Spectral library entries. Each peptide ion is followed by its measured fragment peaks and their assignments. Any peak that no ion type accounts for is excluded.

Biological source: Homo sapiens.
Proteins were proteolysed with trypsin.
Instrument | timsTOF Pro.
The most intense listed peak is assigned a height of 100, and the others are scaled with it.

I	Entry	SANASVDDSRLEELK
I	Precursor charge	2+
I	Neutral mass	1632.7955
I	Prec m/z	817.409
ProductMz Abundance       ion
=============================
  273.122        60        b3
  316.161        16        a4
  327.135        21    b4-NH3
  344.157        68        b4
  371.230        16    y3-H2O
  413.181        37    b5-H2O
  414.163        20    b5-NH3
  431.188        16        b5
  512.250        25    b6-H2O
  518.281        15        y4
  623.282        22   b12(2+)
  645.289        15        b7
  645.824        27   y11(2+)
  678.798        11 b13-H2O(2+)
  679.302        18 b13-NH3(2+)
  738.371        71   y13(2+)
  760.307        27        b8
  773.885        21   y14(2+)
  808.399        20 parent-H2O(2+)
  808.896       100 parent-NH3(2+)
  874.496        73        y7
 1087.509        13    y9-NH3
 1104.553        69        y9
 1203.617        60       y10
 1290.656        52       y11
 1374.602        19       b13
 1375.612        28   b13 13C
 1487.690        14       b14
Reliability: 99%

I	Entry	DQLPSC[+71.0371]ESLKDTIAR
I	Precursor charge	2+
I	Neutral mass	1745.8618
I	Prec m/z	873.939
ProductMz Abundance       ion
=============================
  216.101         7        a2
  244.097        11        b2
  246.157         6        y2
  357.183         6        b3
  460.288        13        y4
  488.182        21 internal PSC[+71.0371]E
  647.326        11   y11(2+)
  695.856       100   y12(2+)
  752.400        34   y13(2+)
  816.433         8   y14(2+)
  816.494        17        y7
  864.938         8 parent-H2O(2+)
  903.520         9        y8
 1293.653        11       y11
 1390.705        19       y12
Reliability: 99%

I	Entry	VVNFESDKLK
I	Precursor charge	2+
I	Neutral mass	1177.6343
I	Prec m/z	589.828
ProductMz Abundance       ion
=============================
  388.296        13        y3
  391.161        11 internal NFE
  444.247         5 internal SDKL
  482.243        11 y8-NH3(2+)
  490.757         7    y8(2+)
  503.320        11        y4
  540.292        16    y9(2+)
  701.381        23    y6-H2O
  719.393        81        y6
  866.463        57        y7
  963.478        20    y8-NH3
  980.505       100        y8
 1062.545         8    y9-NH3
 1079.571        13        y9
Reliability: 99%